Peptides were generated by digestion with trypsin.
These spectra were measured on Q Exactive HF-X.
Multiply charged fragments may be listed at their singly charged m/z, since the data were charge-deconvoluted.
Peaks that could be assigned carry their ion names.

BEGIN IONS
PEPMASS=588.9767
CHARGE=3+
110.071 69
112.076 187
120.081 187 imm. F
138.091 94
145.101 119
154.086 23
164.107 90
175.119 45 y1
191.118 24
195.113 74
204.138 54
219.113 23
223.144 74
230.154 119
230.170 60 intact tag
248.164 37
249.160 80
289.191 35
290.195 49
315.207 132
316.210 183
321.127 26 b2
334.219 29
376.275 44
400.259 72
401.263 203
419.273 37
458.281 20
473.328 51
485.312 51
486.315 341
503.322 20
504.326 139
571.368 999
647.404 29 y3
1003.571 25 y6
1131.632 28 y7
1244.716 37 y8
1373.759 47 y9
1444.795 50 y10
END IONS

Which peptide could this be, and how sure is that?
[Acetyl]-MFAEIQIQDK[TMT6plex]DR
How sure: almost certain
Other contenders: n/a

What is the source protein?
All-trans-retinol dehydrogenase [NAD(+)] ADH7 (ADH7, P40394), residues 1 to 12.

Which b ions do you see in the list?
b2.